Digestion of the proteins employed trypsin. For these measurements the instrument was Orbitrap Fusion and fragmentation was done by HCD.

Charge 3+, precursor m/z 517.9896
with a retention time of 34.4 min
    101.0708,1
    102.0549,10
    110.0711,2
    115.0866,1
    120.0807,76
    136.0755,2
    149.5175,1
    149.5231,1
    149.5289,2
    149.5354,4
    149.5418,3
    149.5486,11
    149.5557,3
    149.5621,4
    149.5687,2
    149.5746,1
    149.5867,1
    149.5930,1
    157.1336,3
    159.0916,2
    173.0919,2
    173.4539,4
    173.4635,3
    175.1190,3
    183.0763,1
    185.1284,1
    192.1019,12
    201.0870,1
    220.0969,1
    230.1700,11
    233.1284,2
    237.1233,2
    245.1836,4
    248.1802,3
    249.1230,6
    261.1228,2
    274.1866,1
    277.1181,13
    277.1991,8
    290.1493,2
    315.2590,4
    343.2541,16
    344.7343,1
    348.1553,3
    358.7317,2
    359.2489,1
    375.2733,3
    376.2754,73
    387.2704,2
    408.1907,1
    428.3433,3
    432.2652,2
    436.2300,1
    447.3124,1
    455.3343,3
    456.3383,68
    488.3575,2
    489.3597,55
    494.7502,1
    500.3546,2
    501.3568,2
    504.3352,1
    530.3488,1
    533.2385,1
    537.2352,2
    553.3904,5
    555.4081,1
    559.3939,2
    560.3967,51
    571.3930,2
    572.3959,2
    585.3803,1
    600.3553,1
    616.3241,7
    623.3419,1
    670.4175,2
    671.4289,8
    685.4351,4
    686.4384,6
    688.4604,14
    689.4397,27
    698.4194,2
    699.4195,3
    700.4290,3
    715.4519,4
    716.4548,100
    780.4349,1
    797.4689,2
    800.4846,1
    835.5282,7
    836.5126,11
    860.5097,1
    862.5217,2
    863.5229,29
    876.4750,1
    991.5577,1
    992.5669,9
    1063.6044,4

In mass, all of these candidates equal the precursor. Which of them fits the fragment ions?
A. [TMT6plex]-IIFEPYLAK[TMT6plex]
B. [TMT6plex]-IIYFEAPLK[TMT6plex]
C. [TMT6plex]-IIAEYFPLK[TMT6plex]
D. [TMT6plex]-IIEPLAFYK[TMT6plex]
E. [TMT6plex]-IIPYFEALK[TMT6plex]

E

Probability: 0.99
Interpreted peaks: 102.0549 = immonium E, 120.0807 = immonium F, 136.0755 = immonium Y, 157.1336 = internal AL-CO, 173.0919 = internal EA-CO, 183.0763 = internal EA-H2O, 185.1284 = internal AL, 201.0870 = internal EA, 230.1700 = whole tag, 233.1284 = internal PY-CO, 245.1836 = y(2) 2+, 249.1230 = internal FE-CO, 261.1228 = internal PY, 277.1181 = internal FE, 315.2590 = a(1), 343.2541 = b(1), 348.1553 = internal FEA, 359.2489 = y(1)-NH3, 376.2754 = y(1), 408.1907 = internal PYF, 428.3433 = a(2), 456.3383 = b(2), 489.3597 = y(2), 537.2352 = internal PYFE, 553.3904 = b(3), 560.3967 = y(3), 671.4289 = y(4)-H2O, 688.4604 = a(4), 689.4397 = y(4), 716.4548 = b(4), 835.5282 = a(5), 836.5126 = y(5), 863.5229 = b(5), 992.5669 = b(6), 1063.6044 = b(7)